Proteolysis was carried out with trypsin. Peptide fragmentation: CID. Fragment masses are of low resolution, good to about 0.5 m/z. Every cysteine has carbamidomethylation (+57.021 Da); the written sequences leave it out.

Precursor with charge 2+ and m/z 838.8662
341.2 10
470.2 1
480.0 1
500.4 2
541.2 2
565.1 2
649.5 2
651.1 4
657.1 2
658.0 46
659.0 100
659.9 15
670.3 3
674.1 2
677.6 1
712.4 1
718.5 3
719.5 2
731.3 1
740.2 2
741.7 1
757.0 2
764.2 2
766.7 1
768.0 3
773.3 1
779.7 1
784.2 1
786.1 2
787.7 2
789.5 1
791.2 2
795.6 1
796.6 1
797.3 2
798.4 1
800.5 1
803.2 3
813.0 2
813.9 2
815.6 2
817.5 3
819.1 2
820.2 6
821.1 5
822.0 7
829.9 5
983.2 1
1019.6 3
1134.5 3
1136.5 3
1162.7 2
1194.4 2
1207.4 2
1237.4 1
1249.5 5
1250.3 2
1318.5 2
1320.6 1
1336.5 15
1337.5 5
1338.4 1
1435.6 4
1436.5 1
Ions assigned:
341.2,y3 +PPK
541.2,y5 +AE
670.3,y6 +E
1019.6,y9 +DAY
1134.5,y10 +D
1249.5,y11 +D
1435.6,y13 +DA
718.5,y13++
768.0,y14++ +V
658.0,b7
1136.5,b11
1336.5,b13 +AE
829.9,parent-H2O++
1250.3,y11 13C
1337.5,b13 13C
1436.5,y13 13C
Peptide: AAVDADDDAYEAEPPK
Match confidence: secure, 99%
Elemental formula: C71H105N17O30
Error: -2.1 ppm
Matched intensity: 35%
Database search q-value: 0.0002
Precursor neutral mass: 1675.718 Da
Order not fixed by the main ion series: D4-A5, D8-Y10, A12-E13, P14-K16